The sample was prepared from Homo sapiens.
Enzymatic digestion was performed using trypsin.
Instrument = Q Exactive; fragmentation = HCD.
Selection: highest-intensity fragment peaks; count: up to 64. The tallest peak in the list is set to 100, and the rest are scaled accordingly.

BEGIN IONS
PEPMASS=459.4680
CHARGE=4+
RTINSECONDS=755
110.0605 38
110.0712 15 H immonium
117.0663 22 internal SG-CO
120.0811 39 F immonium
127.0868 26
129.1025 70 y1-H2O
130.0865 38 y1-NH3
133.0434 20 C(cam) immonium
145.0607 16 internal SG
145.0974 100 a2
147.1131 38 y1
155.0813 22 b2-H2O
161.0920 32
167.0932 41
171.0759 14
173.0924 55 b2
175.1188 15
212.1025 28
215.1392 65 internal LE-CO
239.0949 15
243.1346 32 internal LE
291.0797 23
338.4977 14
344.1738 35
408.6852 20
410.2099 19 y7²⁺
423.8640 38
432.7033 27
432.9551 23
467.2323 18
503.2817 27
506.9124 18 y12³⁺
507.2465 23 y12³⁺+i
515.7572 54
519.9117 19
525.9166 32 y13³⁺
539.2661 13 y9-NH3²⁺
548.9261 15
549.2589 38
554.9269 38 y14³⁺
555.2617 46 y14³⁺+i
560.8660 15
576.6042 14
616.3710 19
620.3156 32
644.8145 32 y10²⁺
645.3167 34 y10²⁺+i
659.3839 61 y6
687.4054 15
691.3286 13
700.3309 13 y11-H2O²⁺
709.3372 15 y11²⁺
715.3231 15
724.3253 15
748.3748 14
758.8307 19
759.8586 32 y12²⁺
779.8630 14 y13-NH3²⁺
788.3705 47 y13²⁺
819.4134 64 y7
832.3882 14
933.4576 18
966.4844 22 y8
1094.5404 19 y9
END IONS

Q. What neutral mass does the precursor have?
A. The m/z less the proton mass (1.00728), all multiplied by 4, is 1833.843 Da.

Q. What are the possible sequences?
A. ATSGTEH[Carbamidomethyl]QFC[Carbamidomethyl]GGRLEK (confidence 90%)

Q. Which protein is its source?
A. Procollagen C-endopeptidase enhancer 1 (PCOLCE, Q15113), residues 150 to 165.

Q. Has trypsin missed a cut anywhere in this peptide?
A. Count: 1. Location: after R13.

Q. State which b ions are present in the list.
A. b2.